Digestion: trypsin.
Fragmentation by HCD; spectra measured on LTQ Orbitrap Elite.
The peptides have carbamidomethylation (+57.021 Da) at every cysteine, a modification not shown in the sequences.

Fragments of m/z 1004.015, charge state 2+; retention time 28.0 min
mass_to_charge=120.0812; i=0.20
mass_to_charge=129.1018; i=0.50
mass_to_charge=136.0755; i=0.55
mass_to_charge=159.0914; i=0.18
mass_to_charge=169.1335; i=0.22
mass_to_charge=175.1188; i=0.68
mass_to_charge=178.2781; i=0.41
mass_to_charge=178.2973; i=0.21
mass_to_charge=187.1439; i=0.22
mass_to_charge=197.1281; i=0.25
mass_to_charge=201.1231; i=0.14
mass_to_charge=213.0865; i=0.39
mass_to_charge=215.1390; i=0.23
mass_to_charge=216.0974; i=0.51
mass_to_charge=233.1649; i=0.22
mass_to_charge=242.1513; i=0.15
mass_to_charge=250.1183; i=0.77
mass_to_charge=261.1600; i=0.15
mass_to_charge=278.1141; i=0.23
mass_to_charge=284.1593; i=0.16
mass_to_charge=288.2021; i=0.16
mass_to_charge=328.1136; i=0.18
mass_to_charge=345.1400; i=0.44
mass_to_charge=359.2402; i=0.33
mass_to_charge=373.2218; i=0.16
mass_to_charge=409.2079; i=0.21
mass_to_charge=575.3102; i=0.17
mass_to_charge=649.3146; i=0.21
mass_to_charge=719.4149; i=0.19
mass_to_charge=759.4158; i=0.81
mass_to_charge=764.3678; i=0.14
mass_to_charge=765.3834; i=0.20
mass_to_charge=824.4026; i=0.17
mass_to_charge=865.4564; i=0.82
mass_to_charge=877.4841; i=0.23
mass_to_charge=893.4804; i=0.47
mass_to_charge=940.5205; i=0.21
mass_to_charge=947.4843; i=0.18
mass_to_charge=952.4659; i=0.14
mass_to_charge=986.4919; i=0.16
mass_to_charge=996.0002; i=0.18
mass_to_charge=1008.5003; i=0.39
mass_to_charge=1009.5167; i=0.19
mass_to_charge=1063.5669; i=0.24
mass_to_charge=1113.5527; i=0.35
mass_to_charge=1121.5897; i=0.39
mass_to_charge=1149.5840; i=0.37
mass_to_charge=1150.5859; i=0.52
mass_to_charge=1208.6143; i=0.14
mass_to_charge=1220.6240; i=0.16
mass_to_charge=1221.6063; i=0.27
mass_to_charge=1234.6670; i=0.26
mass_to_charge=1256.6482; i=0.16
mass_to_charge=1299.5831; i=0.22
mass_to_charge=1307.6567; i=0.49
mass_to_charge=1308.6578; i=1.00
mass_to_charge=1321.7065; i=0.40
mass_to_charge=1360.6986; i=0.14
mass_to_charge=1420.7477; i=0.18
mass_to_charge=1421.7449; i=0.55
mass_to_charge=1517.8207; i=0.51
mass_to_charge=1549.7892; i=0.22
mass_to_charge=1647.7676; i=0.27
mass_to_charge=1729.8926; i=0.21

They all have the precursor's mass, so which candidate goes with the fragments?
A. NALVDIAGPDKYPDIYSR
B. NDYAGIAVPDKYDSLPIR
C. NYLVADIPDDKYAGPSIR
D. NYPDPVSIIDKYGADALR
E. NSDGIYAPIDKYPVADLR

Answer: D (NYPDPVSIIDKYGADALR). Compare the matched b and y ions: 1 for A, 2 for B, 5 for C, 14 for D and 2 for E.

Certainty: 0.99
Ions assigned: 175.1188 = y1, 288.2021 = y2, 359.2402 = y3, 765.3834 = y7, 893.4804 = y8, 1008.5003 = y9, 1121.5897 = y10, 1234.6670 = y11, 1321.7065 = y12, 1517.8207 = y14, 759.4158 = y14++, 1729.8926 = y16, 865.4564 = y16++, 278.1141 = b2, 250.1183 = a2, 284.1593 = internal PVS, 409.2079 = internal PDPV, 136.0755 = immonium Y
Likely co-fragmented peptide: SQELQISAGFQELSLAER (2+, m/z 1003.52): 216.0974 = b2, 345.1400 = b3, 575.3102 = y5, 1149.5840 = y10, 1220.6240 = y11, 1307.6567 = y12